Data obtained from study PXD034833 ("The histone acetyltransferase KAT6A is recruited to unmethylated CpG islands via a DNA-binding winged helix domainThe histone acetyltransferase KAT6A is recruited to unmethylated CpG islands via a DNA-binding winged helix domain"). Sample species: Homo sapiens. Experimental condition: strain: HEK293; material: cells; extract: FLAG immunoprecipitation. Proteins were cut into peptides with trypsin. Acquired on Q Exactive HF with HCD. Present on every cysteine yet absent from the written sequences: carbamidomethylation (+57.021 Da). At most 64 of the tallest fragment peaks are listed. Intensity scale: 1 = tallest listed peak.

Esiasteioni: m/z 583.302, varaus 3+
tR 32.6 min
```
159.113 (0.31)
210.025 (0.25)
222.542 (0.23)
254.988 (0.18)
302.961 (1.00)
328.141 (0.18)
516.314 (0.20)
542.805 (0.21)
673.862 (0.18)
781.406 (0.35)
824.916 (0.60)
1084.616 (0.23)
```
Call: VSSQFDPNKQTPSGKK
How sure: 90%
Bond coverage: 5 of 15
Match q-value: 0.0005
Protein match: Exosome complex component 10 (EXOSC10, Q01780)
Species: Homo sapiens
Assigned peaks:
```
159.113 (0.31) [a2]
210.025 (0.25) [none]
222.542 (0.23) [none]
254.988 (0.18) [none]
302.961 (1.00) [none]
328.141 (0.18) [none]
516.314 (0.20) [y5]
542.805 (0.21) [y10++]
673.862 (0.18) [y12++]
781.406 (0.35) [y14++]
824.916 (0.60) [y15++]
1084.616 (0.23) [y10]
```